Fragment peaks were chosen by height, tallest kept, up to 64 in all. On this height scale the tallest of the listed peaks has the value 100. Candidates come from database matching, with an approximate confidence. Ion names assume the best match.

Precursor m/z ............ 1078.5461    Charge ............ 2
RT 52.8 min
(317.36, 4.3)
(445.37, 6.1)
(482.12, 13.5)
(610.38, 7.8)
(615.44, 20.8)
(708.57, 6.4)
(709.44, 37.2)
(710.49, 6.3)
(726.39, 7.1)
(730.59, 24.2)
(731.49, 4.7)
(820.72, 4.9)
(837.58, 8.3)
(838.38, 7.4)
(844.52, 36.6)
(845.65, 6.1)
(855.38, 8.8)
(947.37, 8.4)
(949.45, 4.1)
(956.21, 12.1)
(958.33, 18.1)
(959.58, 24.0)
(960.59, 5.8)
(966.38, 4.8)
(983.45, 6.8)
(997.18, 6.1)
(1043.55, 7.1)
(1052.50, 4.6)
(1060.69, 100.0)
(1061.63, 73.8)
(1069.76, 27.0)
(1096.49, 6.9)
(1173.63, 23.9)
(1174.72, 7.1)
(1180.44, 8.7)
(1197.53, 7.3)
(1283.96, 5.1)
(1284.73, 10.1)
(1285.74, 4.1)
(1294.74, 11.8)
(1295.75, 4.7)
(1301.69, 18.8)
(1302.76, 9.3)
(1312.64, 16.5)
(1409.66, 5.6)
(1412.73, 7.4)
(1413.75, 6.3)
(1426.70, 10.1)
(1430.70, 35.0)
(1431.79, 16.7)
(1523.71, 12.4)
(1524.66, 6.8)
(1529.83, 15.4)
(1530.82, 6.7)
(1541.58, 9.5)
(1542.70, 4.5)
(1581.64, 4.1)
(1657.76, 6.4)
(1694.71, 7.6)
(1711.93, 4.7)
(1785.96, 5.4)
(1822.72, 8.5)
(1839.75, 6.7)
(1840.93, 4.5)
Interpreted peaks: 317.36 (y3), 445.37 (y4), 482.12 (b5-NH3), 610.38 (b6-NH3), 615.44 (y6), 709.44 (b7-NH3), 710.49 (b7-NH3 M+1), 726.39 (b7), 730.59 (y7), 731.49 (y7 M+1), 837.58 (b8-H2O), 844.52 (y8), 845.65 (y8 M+1), 855.38 (b8), 958.33 (y18++), 959.58 (y9), 960.59 (y9 M+1), 966.38 (b9-NH3), 983.45 (b9), 1043.55 (y10-NH3), 1060.69 (y10), 1061.63 (y10 M+1), 1069.76 (precursor-H2O++), 1096.49 (b10), 1173.63 (y11), 1174.72 (y11 M+1), 1197.53 (b11), 1284.73 (y12-NH3 or a12), 1294.74 (b12-H2O), 1301.69 (y12), 1302.76 (y12 M+1), 1312.64 (b12), 1409.66 (b13-NH3), 1412.73 (y13-H2O), 1426.70 (b13), 1430.70 (y13), 1431.79 (y13 M+1), 1523.71 (b14-H2O), 1529.83 (y14), 1530.82 (y14 M+1), 1541.58 (b14), 1542.70 (b14 M+1), 1581.64 (b15-NH3), 1657.76 (y15), 1694.71 (b16-NH3), 1785.96 (y17), 1839.75 (b17), 1840.93 (b17 M+1)
Assignment: QIEGAQVEQITDNN(deam)GLQAVK
How sure: almost certain, 99%
PTMs: deamidation on N14; Calculated monoisotopic mass: 2155.0757 Da; Explained intensity: 88%; Backbone bonds with an ion: 14 of 19; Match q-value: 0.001; Observed mass: 2155.078 Da; Order not fixed by the main ion series: Q1-I2, G4-A5, G15-L16, A18-K20

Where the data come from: The biological material was derived from Bacteroides thetaiotaomicron. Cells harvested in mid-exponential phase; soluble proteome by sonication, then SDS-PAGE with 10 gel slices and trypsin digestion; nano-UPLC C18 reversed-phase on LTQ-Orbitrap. Recorded for this sample: strain: 3731. Peptides were produced with trypsin as the protease. MS instrument: LTQ Orbitrap Classic | fragmentation: CID. Fragments were measured at unit resolution, so match them within 0.5 m/z.